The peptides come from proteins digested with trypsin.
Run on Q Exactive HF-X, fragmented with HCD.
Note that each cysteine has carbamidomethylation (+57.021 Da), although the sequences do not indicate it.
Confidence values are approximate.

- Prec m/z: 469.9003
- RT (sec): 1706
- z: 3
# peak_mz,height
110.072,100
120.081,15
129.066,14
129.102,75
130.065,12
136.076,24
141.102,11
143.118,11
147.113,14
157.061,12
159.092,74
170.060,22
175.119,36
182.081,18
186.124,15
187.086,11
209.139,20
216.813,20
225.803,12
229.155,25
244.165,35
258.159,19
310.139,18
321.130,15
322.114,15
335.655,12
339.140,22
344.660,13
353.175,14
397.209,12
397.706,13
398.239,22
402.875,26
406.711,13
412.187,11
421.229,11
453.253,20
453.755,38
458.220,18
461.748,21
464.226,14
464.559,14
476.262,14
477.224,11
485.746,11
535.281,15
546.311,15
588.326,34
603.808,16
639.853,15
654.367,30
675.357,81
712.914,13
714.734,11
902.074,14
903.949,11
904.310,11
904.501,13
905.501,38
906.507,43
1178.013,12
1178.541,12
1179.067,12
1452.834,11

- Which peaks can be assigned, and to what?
  175.12 y1, 588.33 y4, 675.36 y5, 406.71 y6^2+, 485.75 y8^2+, 535.28 y9^2+, 603.81 y10^2+, 402.88 y10^3+, 339.14 b3, 397.71 y6-H2O^2+, 321.13 b3-H2O, 322.11 b3-NH3, 477.22 b5-H2O, 464.23 parent-NH3^3+, 110.07 H immonium, 159.09 W immonium, 464.56 parent-NH3^3+ 13C

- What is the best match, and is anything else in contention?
  SNHVGTHSWNIR [0.99]